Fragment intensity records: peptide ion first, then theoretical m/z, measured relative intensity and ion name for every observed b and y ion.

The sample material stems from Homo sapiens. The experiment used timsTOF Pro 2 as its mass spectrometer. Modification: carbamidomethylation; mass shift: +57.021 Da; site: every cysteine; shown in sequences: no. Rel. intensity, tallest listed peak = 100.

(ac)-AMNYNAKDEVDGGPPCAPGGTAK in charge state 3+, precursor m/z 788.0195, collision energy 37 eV
319.198 47 y3
359.138 18 b3
429.711 26 y9^2
433.241 28 y5
478.237 100 y10^2
506.748 16 y11^2
522.202 33 b4
530.293 30 y6
535.258 27 y12^2
540.227 43 b9^2
601.330 16 y7
636.245 44 b5
704.296 6 b13^2
707.282 20 b6
761.361 35 y8
858.414 32 y9
863.907 15 y18^2
920.928 19 y19^2
950.404 36 b8
955.467 13 y10
1012.488 7 y11
1069.510 39 y12
1079.446 12 b9
1178.515 42 b10
1184.536 32 y13
1293.542 22 b11
1350.563 19 b12
1407.584 6 b13

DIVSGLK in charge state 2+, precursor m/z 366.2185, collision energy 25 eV
229.118 29 b2
260.197 13 y2
317.218 53 y3
404.250 75 y4
503.319 100 y5
616.403 14 y6

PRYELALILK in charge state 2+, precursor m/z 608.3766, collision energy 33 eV
486.365 64 y4
546.267 58 b4
659.351 49 b5
730.388 55 b6
843.472 100 b7
956.556 60 b8
962.592 43 y8
1069.641 69 b9

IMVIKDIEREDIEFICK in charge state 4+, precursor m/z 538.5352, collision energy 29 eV
307.143 100 y2
344.200 50 b3
420.228 75 y3
567.296 17 y4
726.364 17 y11^2
783.877 37 y12^2
792.919 14 b13^2
904.467 13 y14^2
954.001 57 y15^2
1342.703 14 b11

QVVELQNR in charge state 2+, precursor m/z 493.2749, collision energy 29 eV
289.162 11 y2
417.220 60 y3
530.305 100 y4
659.347 28 y5
758.416 80 y6